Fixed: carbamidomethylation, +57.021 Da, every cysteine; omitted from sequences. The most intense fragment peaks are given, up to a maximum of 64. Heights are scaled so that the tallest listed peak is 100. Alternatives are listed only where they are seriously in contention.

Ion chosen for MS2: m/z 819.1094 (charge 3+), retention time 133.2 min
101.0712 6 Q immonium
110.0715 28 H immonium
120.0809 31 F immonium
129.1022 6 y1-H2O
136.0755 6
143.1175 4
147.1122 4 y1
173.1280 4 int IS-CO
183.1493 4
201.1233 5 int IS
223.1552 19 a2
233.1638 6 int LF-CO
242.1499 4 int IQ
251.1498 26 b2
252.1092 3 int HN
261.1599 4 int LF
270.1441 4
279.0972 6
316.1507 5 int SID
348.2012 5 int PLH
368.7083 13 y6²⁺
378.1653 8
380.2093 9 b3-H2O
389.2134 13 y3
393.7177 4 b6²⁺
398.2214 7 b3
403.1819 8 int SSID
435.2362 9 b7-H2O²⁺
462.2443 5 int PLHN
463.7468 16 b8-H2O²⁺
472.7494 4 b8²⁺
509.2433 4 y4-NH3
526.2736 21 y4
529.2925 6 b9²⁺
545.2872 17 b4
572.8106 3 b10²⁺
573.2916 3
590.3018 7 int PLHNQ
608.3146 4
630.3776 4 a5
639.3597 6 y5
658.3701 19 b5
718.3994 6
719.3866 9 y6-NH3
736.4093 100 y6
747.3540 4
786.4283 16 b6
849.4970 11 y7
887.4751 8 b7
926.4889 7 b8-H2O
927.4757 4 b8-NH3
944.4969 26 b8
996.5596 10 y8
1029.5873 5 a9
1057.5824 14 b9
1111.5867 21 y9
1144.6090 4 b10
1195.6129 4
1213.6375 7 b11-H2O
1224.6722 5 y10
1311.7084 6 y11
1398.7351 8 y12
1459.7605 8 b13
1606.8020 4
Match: HLFFIQTGISSIDFIPLHNQK (0.99)
Modifications: none | Chemical formula: C116H175N29O30 | Calculated monoisotopic mass: 2454.3060 Da | Precursor error: +0.2 ppm | Cleavages seen: 18 of 20 | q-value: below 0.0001 | Protein match: CD180 antigen (Cd180, Q62192) | Organism: Mus musculus | Residues whose order the peaks leave open: H1-L2, N19-Q20

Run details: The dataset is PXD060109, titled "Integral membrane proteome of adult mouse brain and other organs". Taxonomy: Mus musculus. Enzymatic digestion was performed using trypsin.